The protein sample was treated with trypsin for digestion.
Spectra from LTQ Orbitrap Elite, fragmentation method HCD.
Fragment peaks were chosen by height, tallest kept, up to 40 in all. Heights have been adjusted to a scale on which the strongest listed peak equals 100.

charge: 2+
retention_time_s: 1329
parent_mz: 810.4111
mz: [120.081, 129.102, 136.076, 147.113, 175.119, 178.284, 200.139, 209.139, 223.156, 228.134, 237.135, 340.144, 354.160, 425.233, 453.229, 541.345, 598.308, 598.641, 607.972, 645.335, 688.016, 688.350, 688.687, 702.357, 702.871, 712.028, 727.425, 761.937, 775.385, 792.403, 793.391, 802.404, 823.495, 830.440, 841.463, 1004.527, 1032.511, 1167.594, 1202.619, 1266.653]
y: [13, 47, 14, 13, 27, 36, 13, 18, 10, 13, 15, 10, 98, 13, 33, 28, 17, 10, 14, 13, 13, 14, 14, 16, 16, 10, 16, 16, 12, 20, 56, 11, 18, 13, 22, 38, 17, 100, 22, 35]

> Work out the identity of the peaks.
| m/z | ion |
|---|---|
| 175.119 | y1 |
| 541.345 | y5 |
| 727.425 | y6 |
| 841.463 | y7 |
| 1004.527 | y8 |
| 1167.594 | y9 |
| 1266.653 | y10 |
| 702.357 | y11++ |
| 354.160 | b3 |
| 453.229 | b4 |
| 425.233 | a4 |
| 209.139 | internal HV-CO |
| 237.135 | internal HV |
| 340.144 | internal CHV |
| 136.076 | Imm-Y |

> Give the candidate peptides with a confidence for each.
LCHVYYNWPGVIR - confident, 99%

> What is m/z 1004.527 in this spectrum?
What appears at m/z 1004.527 is y8, namely the last 8 residues (YNWPGVIR), charge 1+.